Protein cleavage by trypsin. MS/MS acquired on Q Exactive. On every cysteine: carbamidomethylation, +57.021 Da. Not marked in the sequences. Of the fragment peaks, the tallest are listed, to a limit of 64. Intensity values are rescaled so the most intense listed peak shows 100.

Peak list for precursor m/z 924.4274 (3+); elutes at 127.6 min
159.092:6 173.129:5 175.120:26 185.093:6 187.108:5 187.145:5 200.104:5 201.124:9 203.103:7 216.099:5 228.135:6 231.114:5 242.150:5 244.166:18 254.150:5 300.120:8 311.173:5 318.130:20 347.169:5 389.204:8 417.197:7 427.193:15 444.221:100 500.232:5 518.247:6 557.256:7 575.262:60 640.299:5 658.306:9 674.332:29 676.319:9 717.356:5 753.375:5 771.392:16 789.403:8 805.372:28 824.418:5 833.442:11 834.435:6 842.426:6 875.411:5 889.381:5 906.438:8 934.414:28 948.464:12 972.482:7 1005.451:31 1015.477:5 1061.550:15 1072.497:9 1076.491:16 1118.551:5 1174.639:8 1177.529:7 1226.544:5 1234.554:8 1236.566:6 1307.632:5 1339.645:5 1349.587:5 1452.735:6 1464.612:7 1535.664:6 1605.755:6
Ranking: not identified